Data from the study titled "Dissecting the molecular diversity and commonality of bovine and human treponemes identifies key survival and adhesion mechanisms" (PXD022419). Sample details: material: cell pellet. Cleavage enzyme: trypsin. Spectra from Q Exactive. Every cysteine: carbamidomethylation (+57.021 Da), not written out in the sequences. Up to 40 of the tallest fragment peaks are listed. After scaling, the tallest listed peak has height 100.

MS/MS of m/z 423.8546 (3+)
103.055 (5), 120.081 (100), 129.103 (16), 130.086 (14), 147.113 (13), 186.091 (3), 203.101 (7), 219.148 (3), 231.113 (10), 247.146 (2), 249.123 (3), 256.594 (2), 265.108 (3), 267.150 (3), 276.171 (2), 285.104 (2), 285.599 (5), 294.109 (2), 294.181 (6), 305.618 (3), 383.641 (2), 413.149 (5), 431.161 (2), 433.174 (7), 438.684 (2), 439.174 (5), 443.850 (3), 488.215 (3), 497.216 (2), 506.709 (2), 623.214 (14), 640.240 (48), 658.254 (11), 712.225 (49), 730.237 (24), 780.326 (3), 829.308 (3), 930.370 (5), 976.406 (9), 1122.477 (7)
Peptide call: EFVNSDVFFK with a calcium ion in place of two protons (+37.947 Da) (unlocalised)
Assignment confidence: highly likely
Also possible: none in contention
Protein match: Ig-like domain-containing protein (TPHV1_120073, A0A0B7GQT3)
Precursor neutral mass: 1268.542 Da
Interpreted peaks:
147.113: y(1)
294.181: y(2)
780.326: y(6)
497.216: y(8)^2
730.237: b(6)
829.308: b(7)
129.103: y(1)-18
130.086: y(1)-17
276.171: y(2)-18
438.684: y(7)-18^2
439.174: y(7)-17^2
976.406: y(8)-17
488.215: y(8)-18^2
712.225: b(6)-18
249.123: a(2)
219.148: internal FV-28
247.146: internal FV
120.081: F immonium